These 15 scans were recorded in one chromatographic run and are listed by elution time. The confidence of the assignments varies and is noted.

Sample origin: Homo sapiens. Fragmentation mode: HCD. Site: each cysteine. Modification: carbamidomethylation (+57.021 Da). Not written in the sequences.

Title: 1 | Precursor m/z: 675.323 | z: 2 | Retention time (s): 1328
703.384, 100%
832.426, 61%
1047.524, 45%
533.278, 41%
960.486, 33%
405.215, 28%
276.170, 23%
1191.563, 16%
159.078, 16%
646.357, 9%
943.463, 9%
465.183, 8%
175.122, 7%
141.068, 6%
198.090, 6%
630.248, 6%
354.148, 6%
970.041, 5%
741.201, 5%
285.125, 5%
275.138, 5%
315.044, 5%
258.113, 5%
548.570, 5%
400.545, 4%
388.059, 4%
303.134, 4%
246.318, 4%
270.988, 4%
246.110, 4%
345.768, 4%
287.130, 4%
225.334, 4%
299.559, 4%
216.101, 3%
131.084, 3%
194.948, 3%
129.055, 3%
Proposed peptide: GTGSSQEGLQETR
Match confidence: confident, 99%
Modifications: none
Calculated mass: 1348.6219 Da
Assigned peaks: a2 131.084, b2-H2O 141.068, b2 159.078, y1 175.122, b3-H2O 198.090, b3 216.101, internal-TGS 246.110, internal-QE 258.113, a4 275.138, y2 276.170, b4-H2O 285.125, b4 303.134, y3 405.215, y4 533.278, b7-NH3 630.248, y5 646.357, y6 703.384, y7 832.426, y8-NH3 943.463, y8 960.486, y9 1047.524, y11 1191.563

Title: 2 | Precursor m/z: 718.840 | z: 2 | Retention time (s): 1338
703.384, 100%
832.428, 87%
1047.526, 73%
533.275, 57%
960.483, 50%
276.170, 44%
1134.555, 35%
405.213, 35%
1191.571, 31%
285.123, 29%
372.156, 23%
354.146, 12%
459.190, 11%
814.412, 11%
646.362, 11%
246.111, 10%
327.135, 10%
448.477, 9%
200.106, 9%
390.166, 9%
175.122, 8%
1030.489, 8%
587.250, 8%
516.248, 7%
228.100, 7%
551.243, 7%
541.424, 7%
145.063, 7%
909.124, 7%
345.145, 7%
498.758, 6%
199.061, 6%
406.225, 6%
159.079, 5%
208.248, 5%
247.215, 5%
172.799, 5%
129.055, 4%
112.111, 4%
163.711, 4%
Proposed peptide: SGTGSSQEGLQETR
Match confidence: confident, 99%
Modifications: none
Calculated mass: 1435.6539 Da
Assigned peaks: b2 145.063, internal-GT 159.079, y1 175.122, b3-H2O 228.100, b3 246.111, y2 276.170, b4-H2O 285.123, internal-SQE-H2O 327.135, internal-SQE 345.145, b5-H2O 372.156, b5 390.166, y3 405.213, b6-H2O 459.190, y4-NH3 516.248, y4 533.275, b7-H2O 587.250, y5 646.362, y6 703.384, y7-H2O 814.412, y7 832.428, y8 960.483, y9-NH3 1030.489, y9 1047.526, y10 1134.555, y11 1191.571

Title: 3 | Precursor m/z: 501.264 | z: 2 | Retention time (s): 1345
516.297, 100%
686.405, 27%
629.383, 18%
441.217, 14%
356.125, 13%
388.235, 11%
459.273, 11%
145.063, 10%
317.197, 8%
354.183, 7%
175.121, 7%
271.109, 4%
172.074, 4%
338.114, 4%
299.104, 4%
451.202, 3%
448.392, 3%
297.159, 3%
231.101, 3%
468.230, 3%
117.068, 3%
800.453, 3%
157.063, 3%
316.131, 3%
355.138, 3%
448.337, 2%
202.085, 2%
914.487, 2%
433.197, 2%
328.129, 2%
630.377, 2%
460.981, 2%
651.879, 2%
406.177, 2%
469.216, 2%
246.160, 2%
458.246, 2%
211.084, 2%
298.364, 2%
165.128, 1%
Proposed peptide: SGGNGLGAAAAR
Match confidence: confident, 99%
Modifications: none
Calculated mass: 1000.5050 Da
Assigned peaks: a2 117.068, b2 145.063, internal-GN 172.074, y1 175.121, b3 202.085, y2 246.160, b4-NH3 299.104, b4 316.131, y3 317.197, b5-H2O 355.138, b5-NH3 356.125, y4 388.235, y5 459.273, b6-H2O 468.230, b6-NH3 469.216, y6 516.297, y7 629.383, y8 686.405, y9 800.453, y11 914.487

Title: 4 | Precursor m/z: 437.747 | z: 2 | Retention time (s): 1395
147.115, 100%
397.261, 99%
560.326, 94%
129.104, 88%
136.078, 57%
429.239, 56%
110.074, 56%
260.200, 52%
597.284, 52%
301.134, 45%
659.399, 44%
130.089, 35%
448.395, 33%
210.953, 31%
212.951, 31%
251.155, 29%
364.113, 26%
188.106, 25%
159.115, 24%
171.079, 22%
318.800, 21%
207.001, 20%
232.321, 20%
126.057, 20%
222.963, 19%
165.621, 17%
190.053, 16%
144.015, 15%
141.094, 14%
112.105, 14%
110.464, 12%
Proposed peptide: KWYHIK
Match confidence: leaning, 65%
Also possible: another sequence or form - doubtful, 35%
Assigned peaks: Imm-H 110.074, y1-NH3 130.089, Imm-Y 136.078, y1 147.115, y2 260.200, y3 397.261, precursor-NH3^2+ 429.239, y4 560.326, b4-H2O 597.284

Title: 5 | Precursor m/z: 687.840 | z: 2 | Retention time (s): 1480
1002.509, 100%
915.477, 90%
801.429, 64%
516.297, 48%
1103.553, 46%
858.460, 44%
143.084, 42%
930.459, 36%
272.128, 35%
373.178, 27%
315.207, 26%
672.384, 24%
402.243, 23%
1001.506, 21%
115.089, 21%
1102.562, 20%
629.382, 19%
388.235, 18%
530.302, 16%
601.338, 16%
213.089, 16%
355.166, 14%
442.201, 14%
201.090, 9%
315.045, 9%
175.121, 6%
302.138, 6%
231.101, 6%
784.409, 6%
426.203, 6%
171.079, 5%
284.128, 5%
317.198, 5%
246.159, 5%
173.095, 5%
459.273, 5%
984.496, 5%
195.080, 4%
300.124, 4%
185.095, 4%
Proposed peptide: AAETSGGN[Deamidated]GLGAAAAR
Match confidence: confident, 99%
Modifications: deamidation on N8
Calculated mass: 1373.6535 Da
Assigned peaks: a2 115.089, b2 143.084, internal-AE-CO 173.095, y1 175.121, internal-AE 201.090, internal-ET-H2O 213.089, internal-ET 231.101, y2 246.159, b3 272.128, internal-AET-H2O 284.128, internal-AET 302.138, y3 317.198, b4-H2O 355.166, b4 373.178, y4 388.235, b5-H2O 442.201, y5 459.273, y6 516.297, y7 629.382, y9-NH3 784.409, y9 801.429, y10 858.460, y11 915.477, y12-H2O 984.496, y12 1002.509, y13 1103.553

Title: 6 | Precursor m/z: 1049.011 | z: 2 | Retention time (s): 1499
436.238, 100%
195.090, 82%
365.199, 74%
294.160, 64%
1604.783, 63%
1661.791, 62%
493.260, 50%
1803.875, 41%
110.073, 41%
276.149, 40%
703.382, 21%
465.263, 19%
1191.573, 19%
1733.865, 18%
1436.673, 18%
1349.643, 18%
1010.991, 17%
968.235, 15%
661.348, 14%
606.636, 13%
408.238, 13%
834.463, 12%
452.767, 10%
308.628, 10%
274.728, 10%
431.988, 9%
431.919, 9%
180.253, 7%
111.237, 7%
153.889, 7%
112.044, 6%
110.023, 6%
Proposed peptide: HGVAAGPASGTGSSQEGLQETR
Match confidence: fairly confident, 90%
Modifications: none
Calculated mass: 2095.9883 Da
Assigned peaks: Imm-H 110.073, b2 195.090, b3-H2O 276.149, b3 294.160, b4 365.199, a5 408.238, b5 436.238, a6 465.263, b6 493.260, b8 661.348, y6 703.382, y11 1191.573, y13 1349.643, y14 1436.673, y16 1604.783, y17 1661.791, y19 1803.875

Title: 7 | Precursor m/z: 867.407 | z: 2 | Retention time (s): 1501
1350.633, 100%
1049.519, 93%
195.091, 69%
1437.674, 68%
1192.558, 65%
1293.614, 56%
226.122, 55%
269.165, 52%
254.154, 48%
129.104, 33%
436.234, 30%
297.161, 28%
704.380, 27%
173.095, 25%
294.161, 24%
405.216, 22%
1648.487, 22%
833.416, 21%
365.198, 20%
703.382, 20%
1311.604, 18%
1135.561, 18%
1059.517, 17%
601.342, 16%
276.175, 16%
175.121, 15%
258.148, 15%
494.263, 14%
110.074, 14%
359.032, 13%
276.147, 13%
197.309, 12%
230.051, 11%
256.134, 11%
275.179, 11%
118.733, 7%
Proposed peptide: AGPASGTGSSQEGLQ[Deamidated]ETR
Match confidence: leaning, 80%
Also possible: AGPASGTGSSQ[Deamidated]EGLQETR - doubtful, 5%
The fragments leave the site open.
Assigned peaks (first sequence): y1 175.121, b3 226.122, internal-PAS 256.134, a4 269.165, y2 276.175, b4 297.161, y3 405.216, y7 833.416, y11 1192.558, y12 1293.614, b15-H2O 1311.604, y13 1350.633, y14 1437.674

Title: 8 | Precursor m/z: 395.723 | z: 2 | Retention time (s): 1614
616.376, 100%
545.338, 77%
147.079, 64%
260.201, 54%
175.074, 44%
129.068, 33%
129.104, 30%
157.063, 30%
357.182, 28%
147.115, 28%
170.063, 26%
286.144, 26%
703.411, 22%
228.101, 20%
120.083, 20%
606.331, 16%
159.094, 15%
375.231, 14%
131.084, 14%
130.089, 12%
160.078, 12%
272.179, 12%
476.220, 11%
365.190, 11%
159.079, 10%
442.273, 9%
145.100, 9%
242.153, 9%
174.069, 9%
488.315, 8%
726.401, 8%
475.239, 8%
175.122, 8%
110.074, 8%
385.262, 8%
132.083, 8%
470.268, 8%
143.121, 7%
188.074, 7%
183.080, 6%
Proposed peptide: SSAGLDLK
Match confidence: confident, 99%
Modifications: none
Calculated mass: 789.4232 Da
Assigned peaks: internal-AG 129.068, y1-H2O 129.104, y1-NH3 130.089, internal-SA-CO 131.084, a2 147.079, y1 147.115, b2-H2O 157.063, internal-SA 159.079, b2 175.074, b3-H2O 228.101, internal-AGL 242.153, y2 260.201, internal-GLD 286.144, internal-AGLD 357.182, y3 375.231, y4 488.315, y5 545.338, y6 616.376, y7 703.411

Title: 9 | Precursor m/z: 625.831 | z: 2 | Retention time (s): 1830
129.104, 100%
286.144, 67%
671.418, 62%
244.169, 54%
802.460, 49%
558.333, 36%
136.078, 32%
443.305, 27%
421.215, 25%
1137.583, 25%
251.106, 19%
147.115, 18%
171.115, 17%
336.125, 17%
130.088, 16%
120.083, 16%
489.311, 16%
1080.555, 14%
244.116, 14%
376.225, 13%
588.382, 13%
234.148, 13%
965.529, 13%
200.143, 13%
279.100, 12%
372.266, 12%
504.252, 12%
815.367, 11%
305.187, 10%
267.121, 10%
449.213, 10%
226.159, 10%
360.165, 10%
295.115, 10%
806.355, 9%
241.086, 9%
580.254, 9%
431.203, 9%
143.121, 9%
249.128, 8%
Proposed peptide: LGDYMLDAKPK
Match confidence: confident, 99%
Modifications: none
Calculated mass: 1249.6377 Da
Assigned peaks: y1-H2O 129.104, y1-NH3 130.088, Imm-Y 136.078, a2 143.121, y1 147.115, b2 171.115, internal-AK 200.143, y2-H2O 226.159, y2 244.169, internal-DY-CO 251.106, internal-YM-CO 267.121, internal-DY 279.100, b3 286.144, internal-YM 295.115, internal-GDY 336.125, internal-MLD 360.165, y3 372.266, a4 421.215, b4-H2O 431.203, y4 443.305, b4 449.213, b9^2+ 504.252, y5 558.333, b5 580.254, y6 671.418, y7 802.460, y8 965.529, y9 1080.555, y10 1137.583

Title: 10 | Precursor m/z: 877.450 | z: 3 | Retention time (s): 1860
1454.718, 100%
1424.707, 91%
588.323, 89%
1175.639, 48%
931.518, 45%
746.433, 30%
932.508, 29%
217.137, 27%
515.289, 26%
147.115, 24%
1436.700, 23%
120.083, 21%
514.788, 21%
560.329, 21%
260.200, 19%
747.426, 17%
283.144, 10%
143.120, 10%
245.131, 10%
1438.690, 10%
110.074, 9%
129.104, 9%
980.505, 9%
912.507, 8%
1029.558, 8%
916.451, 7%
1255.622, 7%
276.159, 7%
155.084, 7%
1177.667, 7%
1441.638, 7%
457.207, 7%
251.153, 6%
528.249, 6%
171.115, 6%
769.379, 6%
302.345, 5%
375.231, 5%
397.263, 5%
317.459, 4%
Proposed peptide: [Acetyl]-EETAQVLAASKERFPGQSVYHIK
Match confidence: fairly confident, 90%
Modifications: acetylation on the N-terminus
Calculated mass: 2629.3500 Da
Assigned peaks: Imm-H 110.074, Imm-F 120.083, y1-H2O 129.104, y1 147.115, internal-PG 155.084, internal-FP-CO 217.137, internal-FP 245.131, internal-HI 251.153, y2 260.200, internal-PGQ 283.144, y3 397.263, y9^2+ 514.788, y9^2+ isotope 515.289, y4 560.329, y10^2+ 588.323, y6 746.433, y8 931.518, y10 1175.639

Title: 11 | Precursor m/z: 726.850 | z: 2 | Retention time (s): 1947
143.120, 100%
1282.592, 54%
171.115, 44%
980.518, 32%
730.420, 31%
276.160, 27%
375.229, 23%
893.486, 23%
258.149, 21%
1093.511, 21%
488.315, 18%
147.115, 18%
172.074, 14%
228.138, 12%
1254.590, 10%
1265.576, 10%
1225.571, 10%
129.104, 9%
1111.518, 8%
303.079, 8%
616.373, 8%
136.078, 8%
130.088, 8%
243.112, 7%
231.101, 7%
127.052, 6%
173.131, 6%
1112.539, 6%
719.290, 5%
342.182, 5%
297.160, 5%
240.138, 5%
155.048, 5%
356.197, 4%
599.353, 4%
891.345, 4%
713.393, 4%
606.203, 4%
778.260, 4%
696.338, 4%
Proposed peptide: [Acetyl]-VGNCSYNQLVEK
Match confidence: confident, 99%
Modifications: acetylation on the N-terminus
Calculated mass: 1451.6715 Da
Assigned peaks: y1-H2O 129.104, y1-NH3 130.088, Imm-Y 136.078, y1 147.115, a2 171.115, internal-GN 172.074, internal-NQ 243.112, y2-H2O 258.149, y2 276.160, internal-NQL 356.197, y3 375.229, y4 488.315, y5-NH3 599.353, y5 616.373, y6-NH3 713.393, y6 730.420, y7 893.486, y8 980.518, y10 1254.590

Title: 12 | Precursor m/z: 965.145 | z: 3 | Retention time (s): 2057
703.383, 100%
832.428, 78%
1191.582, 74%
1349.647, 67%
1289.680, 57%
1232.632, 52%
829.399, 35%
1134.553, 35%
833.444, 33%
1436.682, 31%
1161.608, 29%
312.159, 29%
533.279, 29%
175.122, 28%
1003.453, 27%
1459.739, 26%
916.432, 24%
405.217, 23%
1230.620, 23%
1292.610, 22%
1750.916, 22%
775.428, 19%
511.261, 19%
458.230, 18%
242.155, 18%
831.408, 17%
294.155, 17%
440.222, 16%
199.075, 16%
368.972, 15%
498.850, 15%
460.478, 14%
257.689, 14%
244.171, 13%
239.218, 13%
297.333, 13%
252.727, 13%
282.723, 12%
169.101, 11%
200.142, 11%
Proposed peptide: ESLQPLEHGVAAGPASGTGSSQEGLQETR
Match confidence: fairly confident, 90%
Modifications: none
Calculated mass: 2892.3850 Da
Assigned peaks: internal-PA 169.101, y1 175.122, b2-H2O 199.075, internal-LQ 242.155, b3-H2O 312.159, y3 405.217, b4-H2O 440.222, b4 458.230, y4 533.279, y6 703.383, y17^2+ 831.408, y7 832.428, y10 1134.553, b11 1161.608, y11 1191.582, b12 1232.632, b13 1289.680, y13 1349.647, y14 1436.682

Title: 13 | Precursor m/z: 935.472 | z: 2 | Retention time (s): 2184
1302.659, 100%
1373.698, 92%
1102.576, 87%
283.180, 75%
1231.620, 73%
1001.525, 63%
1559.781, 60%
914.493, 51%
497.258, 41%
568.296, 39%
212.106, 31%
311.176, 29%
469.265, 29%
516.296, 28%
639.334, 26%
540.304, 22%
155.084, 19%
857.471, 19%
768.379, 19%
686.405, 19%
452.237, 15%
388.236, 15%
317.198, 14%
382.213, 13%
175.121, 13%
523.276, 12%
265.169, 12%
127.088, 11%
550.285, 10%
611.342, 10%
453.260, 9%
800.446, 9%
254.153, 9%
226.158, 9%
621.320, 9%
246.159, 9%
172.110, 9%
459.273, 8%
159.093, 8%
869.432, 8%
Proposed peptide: GPGVWAAETSGGNGLGAAAAR
Match confidence: confident, 99%
Modifications: none
Calculated mass: 1868.9129 Da
Assigned peaks: a2 127.088, b2 155.084, Imm-W 159.093, y1 175.121, b3 212.106, y2 246.159, internal-PGV 254.153, a4 283.180, b4 311.176, y3 317.198, y4 388.236, y5 459.273, a5 469.265, b5 497.258, y6 516.296, a6 540.304, b6-H2O 550.285, b6 568.296, a7 611.342, b7-H2O 621.320, b7 639.334, y8 686.405, b8 768.379, y9 800.446, y10 857.471, b9 869.432, y11 914.493, y12 1001.525, y13 1102.576, y14 1231.620, y15 1302.659, y16 1373.698, y17 1559.781

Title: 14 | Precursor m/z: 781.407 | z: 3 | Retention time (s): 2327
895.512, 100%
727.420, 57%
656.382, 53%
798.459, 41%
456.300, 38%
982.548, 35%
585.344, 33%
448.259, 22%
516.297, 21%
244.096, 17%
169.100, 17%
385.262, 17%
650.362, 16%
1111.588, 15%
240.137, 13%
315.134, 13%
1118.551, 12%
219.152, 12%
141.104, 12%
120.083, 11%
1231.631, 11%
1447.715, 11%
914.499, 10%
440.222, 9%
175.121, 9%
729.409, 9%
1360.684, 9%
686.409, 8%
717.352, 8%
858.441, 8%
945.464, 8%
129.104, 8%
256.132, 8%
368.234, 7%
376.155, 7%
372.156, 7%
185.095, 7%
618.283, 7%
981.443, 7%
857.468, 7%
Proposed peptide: SSSAGLDLKDSGLESPAAAEAPLR
Match confidence: confident, 99%
Modifications: none
Calculated mass: 2341.1761 Da
Assigned peaks: internal-PA-CO 141.104, internal-PA 169.100, y1 175.121, internal-SP 185.095, internal-PAA 240.137, b3-H2O 244.096, internal-SPA 256.132, b4-H2O 315.134, y3-NH3 368.234, b5-H2O 372.156, y3 385.262, internal-PAAAE 440.222, y9^2+ 448.259, y4 456.300, y5 585.344, b7 618.283, y6 656.382, y7 727.420, y8 798.459, y9 895.512, y10 982.548, y11 1111.588, b12 1118.551, b13 1231.631, b14 1360.684, b15 1447.715

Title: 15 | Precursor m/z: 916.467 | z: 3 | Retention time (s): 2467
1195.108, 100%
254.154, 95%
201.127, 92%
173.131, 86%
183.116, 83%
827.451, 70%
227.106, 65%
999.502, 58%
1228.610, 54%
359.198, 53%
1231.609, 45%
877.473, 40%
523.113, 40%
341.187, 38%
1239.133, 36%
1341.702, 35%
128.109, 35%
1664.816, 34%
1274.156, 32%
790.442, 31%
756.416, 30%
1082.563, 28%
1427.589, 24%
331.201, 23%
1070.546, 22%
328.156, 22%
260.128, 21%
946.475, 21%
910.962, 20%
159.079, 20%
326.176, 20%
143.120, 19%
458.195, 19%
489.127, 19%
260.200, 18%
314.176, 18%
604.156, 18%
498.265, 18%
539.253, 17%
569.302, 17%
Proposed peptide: VTASPETAVAGVGHELGTAGDAGARPDLAG
Match confidence: fairly confident, 90%
Modifications: none
Calculated mass: 2746.3522 Da
Assigned peaks: internal-AS 159.079, a2 173.131, b2-H2O 183.116, b2 201.127, internal-PE 227.106, b3-H2O 254.154, internal-TAS 260.128, internal-PDL 326.176, internal-PET 328.156, a4 331.201, b4-H2O 341.187, b4 359.198, internal-PETAV 498.265, internal-PETAVA 569.302, y8 756.416, y9 827.451, y20^2+ 910.962, y21^2+ 946.475, y11 999.502, y12 1070.546, y26^2+ 1195.108, y14 1228.610, y28^2+ 1274.156, y15 1341.702, y18 1664.816